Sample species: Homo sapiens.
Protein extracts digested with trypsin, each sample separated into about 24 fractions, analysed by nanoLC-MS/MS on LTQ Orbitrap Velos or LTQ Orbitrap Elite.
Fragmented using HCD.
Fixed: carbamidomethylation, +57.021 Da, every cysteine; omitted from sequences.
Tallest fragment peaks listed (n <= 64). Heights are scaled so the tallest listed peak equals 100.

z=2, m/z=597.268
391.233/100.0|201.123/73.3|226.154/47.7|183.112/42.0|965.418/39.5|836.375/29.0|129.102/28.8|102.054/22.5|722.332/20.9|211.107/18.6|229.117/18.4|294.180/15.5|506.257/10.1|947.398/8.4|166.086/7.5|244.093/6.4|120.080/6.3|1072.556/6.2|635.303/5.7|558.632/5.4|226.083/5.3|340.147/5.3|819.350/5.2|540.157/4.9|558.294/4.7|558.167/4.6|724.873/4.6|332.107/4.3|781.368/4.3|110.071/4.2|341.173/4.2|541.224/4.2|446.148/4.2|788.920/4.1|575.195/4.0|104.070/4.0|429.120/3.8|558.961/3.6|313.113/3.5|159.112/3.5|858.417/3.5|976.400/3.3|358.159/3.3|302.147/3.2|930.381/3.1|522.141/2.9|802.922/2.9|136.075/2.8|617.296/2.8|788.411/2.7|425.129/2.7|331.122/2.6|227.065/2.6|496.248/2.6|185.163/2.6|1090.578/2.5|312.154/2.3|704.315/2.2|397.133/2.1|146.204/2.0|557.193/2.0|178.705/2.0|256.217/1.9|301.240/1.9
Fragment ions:
* 102.054 = a1
* 120.080 = imm(F)
* 166.086 = y1
* 201.123 = a2
* 211.107 = b2-H2O
* 226.083 = internal EN-H2O
* 226.154 = internal PK
* 229.117 = b2
* 244.093 = internal EN
* 294.180 = y2
* 313.113 = internal ENS-H2O
* 331.122 = internal ENS
* 332.107 = internal SED
* 340.147 = b3-H2O
* 358.159 = b3
* 391.233 = y3
* 446.148 = internal NSED
* 506.257 = y4
* 541.224 = b5-H2O
* 617.296 = y5-H2O
* 635.303 = y5
* 704.315 = y6-H2O
* 722.332 = y6
* 819.350 = y7-NH3
* 836.375 = y7
* 947.398 = y8-H2O
* 965.418 = y8
Proposed peptide: EVENSEDPKF [0.99]
Molecular formula: C51H76N12O21; Calculated mass: 1192.5248 Da; Explained intensity: 71%; Bonds covered: 8 of 9; Protein match: Vinculin (VCL, P18206); Precursor neutral mass: 1192.521 Da; Stretches of unproven order: E1-V2